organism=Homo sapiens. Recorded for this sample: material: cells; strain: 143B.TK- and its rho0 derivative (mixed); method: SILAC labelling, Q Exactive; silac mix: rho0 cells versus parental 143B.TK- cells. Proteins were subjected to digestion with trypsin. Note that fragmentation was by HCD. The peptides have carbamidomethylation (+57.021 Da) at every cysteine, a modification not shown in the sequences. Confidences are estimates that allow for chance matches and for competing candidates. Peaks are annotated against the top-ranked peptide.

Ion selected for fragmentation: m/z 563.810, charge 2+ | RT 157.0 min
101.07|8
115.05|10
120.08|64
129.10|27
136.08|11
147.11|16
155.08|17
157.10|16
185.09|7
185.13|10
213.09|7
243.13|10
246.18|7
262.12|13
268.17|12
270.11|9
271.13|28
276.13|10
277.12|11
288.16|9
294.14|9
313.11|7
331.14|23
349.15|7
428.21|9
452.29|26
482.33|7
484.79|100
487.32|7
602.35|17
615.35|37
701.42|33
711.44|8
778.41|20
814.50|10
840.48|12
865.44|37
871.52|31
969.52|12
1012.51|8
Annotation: y1 at 147.11 | y2 at 246.18 | y4 at 487.32 | y5 at 602.35 | y6 at 701.42 | y7 at 814.50 | y8 at 871.52 | y9++ at 484.79 | b3 at 313.11 | y1-H2O at 129.10 | int(PGL) at 268.17 | Q immonium at 101.07
Peptide matches:
- (carb)-DPGLVDQLVK | secure
PTMs: carbamylation on the N-terminus; Molecular formula: C49H83N13O17; Calculated monoisotopic mass: 1125.6030 Da; Bond coverage: 8 of 9; Order not shown by the fragments: Q7-L8